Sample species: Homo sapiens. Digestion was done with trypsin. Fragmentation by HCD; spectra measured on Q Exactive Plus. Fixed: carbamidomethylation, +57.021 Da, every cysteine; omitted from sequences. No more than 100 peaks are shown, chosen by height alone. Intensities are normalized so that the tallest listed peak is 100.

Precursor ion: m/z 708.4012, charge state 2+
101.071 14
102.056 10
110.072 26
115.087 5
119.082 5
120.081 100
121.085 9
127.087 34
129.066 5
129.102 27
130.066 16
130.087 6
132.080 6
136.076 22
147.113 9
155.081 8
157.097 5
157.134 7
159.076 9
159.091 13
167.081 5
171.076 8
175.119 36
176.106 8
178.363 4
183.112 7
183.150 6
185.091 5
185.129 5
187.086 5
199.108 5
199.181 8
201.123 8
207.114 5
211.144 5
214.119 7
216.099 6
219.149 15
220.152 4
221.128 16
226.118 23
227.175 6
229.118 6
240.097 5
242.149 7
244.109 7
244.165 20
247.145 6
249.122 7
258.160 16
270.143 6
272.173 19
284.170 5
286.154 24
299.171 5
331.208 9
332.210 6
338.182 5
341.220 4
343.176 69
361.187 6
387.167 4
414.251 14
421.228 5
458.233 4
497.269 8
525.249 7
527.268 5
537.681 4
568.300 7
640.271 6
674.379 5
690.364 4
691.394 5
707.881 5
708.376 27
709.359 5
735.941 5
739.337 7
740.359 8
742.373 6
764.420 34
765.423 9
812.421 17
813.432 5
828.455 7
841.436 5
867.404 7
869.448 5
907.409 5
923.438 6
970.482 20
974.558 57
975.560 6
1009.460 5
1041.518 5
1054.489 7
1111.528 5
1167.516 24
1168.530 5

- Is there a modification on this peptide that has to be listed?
  The answer is no.

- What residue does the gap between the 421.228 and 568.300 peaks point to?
  The gap comes to 147.072. The residue that fits is phenylalanine (F), residue mass 147.068.

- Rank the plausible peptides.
  VWGVPIPVFHHK (99%)

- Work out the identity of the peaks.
  y1 (147.113), y2 (284.170), y3 (421.228), y4 (568.300), y6 (764.420), y8 (974.558), b2 (286.154), b3 (343.176), y1-H2O (129.102), y1-NH3 (130.087), a2 (258.160), internal PIPVFH (691.394), immonium H (110.072), immonium F (120.081), immonium W (159.091), immonium F isotope (121.085), y6 isotope (765.423), y8 isotope (975.560)

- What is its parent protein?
  Isoleucine--tRNA ligase, mitochondrial (IARS2, Q9NSE4), residues 527 to 538.

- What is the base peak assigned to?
  The identity of the m/z 120.081 peak is immonium F: the immonium ion of phenylalanine.

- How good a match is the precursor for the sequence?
  Error in ppm: +0.3 (calculated m/z 708.4010).

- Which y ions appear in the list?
  y1, y2, y3, y4, y6 and y8.